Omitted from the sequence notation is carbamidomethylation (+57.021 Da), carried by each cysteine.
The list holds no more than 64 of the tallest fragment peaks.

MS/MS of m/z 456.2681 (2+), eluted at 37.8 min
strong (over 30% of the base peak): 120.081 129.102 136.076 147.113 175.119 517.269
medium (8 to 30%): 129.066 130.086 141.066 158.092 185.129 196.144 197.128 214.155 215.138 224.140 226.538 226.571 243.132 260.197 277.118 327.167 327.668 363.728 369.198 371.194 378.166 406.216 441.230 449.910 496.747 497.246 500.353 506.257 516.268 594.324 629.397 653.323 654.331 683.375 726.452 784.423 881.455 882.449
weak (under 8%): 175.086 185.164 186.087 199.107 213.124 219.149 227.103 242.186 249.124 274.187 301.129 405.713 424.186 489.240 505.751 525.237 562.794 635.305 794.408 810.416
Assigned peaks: {"175.119": "y1", "500.353": "y4", "629.397": "y5", "726.452": "y6", "363.728": "y6(2+)", "186.087": "b2", "158.092": "a2"}
Rank 1: NAPEVIIR
Probability correct: 70%
Also possible: nothing close

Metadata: Origin (species): Fervidobacterium pennivorans DSM 9078. Sample conditions: strain: DSM 9078; genome: CP003260. The digestion used trypsin. Source instrument: Orbitrap Exploris 480.